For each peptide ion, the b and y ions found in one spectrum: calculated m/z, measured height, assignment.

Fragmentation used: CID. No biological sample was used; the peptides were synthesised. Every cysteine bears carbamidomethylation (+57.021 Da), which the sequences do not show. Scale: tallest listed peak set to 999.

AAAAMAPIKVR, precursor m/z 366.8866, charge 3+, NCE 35
143.081	115	b2
175.119	1	y1
201.645	1	y3(2+)
214.119	29	b3
258.187	1	y4(2+)
274.187	2	y2
285.156	16	b4
306.713	6	y5(2+)
342.232	15	y6(2+)
402.282	1	y3
407.752	97	y7(2+)
413.236	1	b9(2+)
416.196	4	b5
443.271	143	y8(2+)
462.770	1	b10(2+)
478.789	999	y9(2+)
487.233	1	b6
514.308	68	y10(2+)
612.419	2	y5
683.456	1	y6

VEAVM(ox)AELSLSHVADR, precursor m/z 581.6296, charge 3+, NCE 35
175.119	4	y1
181.095	1	y3(2+)
229.118	96	b2
290.146	3	y2
299.159	11	y5(2+)
300.155	77	b3
342.675	11	y6(2+)
361.183	8	y3
399.217	24	y7(2+)
399.224	24	b4
442.733	21	y8(2+)
460.251	16	y4
499.275	31	y9(2+)
546.259	21	b5
563.796	65	y10(2+)
597.310	22	y5
599.315	92	y11(2+)
617.296	8	b6
642.319	7	b12(2+)
672.832	285	y12(2+)
684.342	21	y6
691.853	5	b13(2+)
727.371	12	b14(2+)
746.339	10	b7
757.885	999	y14(2+)
797.426	5	y7
859.423	7	b8
884.458	10	y8
946.455	2	b9
997.543	5	y9
1059.539	2	b10
1126.585	1	y10
1146.571	2	b11
1197.622	1	y11
1283.630	1	b12

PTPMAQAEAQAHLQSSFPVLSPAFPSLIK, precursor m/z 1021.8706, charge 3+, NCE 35
296.160	1	b3
373.281	7	y3
388.239	1	y7(2+)
427.201	6	b4
460.313	4	y4
480.282	18	y9(2+)
498.238	20	b5
557.366	97	y5
586.358	12	y11(2+)
617.288	12	b12(2+)
626.297	45	b6
634.884	173	y12(2+)
673.830	32	b13(2+)
697.334	35	b7
704.434	30	y6
708.419	57	y13(2+)
737.859	79	b14(2+)
751.935	18	y14(2+)
775.471	30	y7
781.375	89	b15(2+)
795.451	14	y15(2+)
824.891	46	b16(2+)
826.376	39	b8
859.480	37	y16(2+)
872.524	423	y8
897.413	79	b9
898.425	400	b17(2+)
946.952	33	b18(2+)
959.556	391	y9
984.551	84	y18(2+)
996.486	155	b19(2+)
1025.472	8	b10
1053.028	153	b20(2+)
1072.640	219	y10
1084.099	25	y20(2+)
1096.509	205	b11
1096.544	205	b21(2+)
1119.618	102	y21(2+)
1145.070	10	b22(2+)
1171.708	77	y11
1180.589	51	b23(2+)
1184.139	70	y22(2+)
1219.658	78	y23(2+)
1233.568	31	b12
1254.123	99	b24(2+)
1268.761	999	y12
1283.687	37	y24(2+)
1302.649	6	b25(2+)
1319.205	128	y25(2+)
1346.165	9	b26(2+)
1346.652	42	b13
1384.726	38	y26(2+)
1415.830	86	y13
1433.252	317	y27(2+)
1459.250	36	b28(2+)
1474.711	39	b14
1483.776	14	y28(2+)
1502.862	47	y14
1561.743	13	b15
1589.894	56	y15
1648.775	16	b16
1717.952	20	y16
1795.843	55	b17
1831.036	9	y17
1968.095	1	y18

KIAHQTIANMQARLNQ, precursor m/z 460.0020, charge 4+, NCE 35
147.076	76	y1
157.115	6	b3(2+)
227.134	13	b6(3+)
242.186	12	b2
261.119	58	y2
288.508	4	b8(3+)
289.674	3	b5(2+)
301.174	25	y5(2+)
313.223	78	b3
326.522	13	b9(3+)
340.198	20	b6(2+)
365.204	149	y6(2+)
370.203	193	b10(3+)
374.203	49	y3
396.740	74	b7(2+)
412.889	363	b11(3+)
430.724	139	y7(2+)
432.259	137	b8(2+)
450.282	62	b4
488.602	77	b13(3+)
489.280	801	b9(2+)
523.264	14	y9(2+)
526.296	312	b14(3+)
530.305	100	y4
532.607	37	y14(3+)
554.800	404	b10(2+)
564.310	999	b15(3+)
570.302	339	y15(3+)
578.341	6	b5
579.806	19	y10(2+)
601.342	400	y5
618.830	93	b11(2+)
630.330	17	y11(2+)
654.348	13	b12(2+)
679.389	10	b6
694.359	8	y12(2+)
729.400	83	y6
732.399	17	b13(2+)
762.889	4	y13(2+)
788.941	24	b14(2+)
792.473	12	b7
798.407	2	y14(2+)
860.441	1	y7
863.510	6	b8
977.553	4	b9
1108.593	1	b10

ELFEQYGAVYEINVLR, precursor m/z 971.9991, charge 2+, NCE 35
288.203	32	y2
387.271	45	y3
390.202	22	b3
501.314	344	y4
503.290	12	y8(2+)
519.245	38	b4
567.319	4	y10(2+)
614.398	220	y5
647.304	69	b5
712.880	20	y12(2+)
743.441	378	y6
777.402	24	y13(2+)
810.367	192	b6
850.936	129	y14(2+)
867.388	60	b7
906.504	999	y7
907.478	492	y15(2+)
938.425	194	b8
1005.573	428	y8
1037.494	438	b9
1076.610	154	y9
1133.631	676	y10
1200.557	174	b10
1296.695	340	y11
1329.600	110	b11
1424.753	128	y12
1442.684	178	b12
1553.796	48	y13
1556.727	26	b13
1655.795	66	b14
1700.864	54	y14
1768.879	39	b15
1813.948	2	y15

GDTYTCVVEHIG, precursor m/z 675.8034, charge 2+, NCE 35
189.123	1	y2
274.103	64	b3
326.182	159	y3
327.184	17	y6(2+)
407.200	4	y7(2+)
437.167	125	b4
455.225	256	y4
457.724	12	y8(2+)
538.214	164	b5
539.255	114	y9(2+)
554.293	641	y5
581.745	999	b10(2+)
589.779	179	y10(2+)
638.287	287	b11(2+)
647.293	5	y11(2+)
653.362	185	y6
698.245	55	b6
797.313	295	b7
813.392	350	y7
896.382	203	b8
914.440	471	y8
1025.424	143	b9
1077.503	68	y9
1162.483	239	b10
1178.551	9	y10